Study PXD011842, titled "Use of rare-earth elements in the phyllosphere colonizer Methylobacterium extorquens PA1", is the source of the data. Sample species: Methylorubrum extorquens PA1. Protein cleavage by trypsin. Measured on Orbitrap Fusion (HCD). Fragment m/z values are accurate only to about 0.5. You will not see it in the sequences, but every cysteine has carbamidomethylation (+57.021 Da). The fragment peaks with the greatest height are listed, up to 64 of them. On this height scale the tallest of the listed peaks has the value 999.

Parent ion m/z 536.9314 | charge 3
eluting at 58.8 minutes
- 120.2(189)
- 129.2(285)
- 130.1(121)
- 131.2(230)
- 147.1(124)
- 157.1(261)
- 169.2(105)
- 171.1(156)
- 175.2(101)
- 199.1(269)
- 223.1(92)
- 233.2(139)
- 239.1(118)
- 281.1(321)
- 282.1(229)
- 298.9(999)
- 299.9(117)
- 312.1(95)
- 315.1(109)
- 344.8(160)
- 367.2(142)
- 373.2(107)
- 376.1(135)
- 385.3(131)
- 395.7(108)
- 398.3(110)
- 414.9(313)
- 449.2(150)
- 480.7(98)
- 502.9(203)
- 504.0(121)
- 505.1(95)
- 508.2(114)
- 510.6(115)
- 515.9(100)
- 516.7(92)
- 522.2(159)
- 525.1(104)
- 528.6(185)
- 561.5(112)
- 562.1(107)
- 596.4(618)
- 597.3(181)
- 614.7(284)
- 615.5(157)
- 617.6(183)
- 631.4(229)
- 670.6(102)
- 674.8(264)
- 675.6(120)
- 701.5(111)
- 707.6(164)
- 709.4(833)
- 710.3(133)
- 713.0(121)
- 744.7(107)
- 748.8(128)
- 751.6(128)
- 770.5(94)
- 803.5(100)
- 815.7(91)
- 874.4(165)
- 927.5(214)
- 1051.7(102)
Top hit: SASELQNGIIFCNR [0.90]
Mods: only the fixed ones | Formula: C67H109N21O23S | Calculated monoisotopic mass: 1607.7726 Da | Matched intensity: 31% | Precursor neutral mass: 1607.772 Da | Order not shown by the fragments: S1-L5, Q6-I9, C12-N13
Peaks accounted for:
| m/z | ion |
|---|---|
| 120.2 | F immonium |
| 157.1 | y1-H2O |
| 175.2 | y1 |
| 298.9 | y4++ |
| 449.2 | y3 |
| 561.5 | y9++ |
| 596.4 | y4 |
| 597.3 | y4 M+1 |
| 709.4 | y5 |
| 710.3 | y5 M+1 |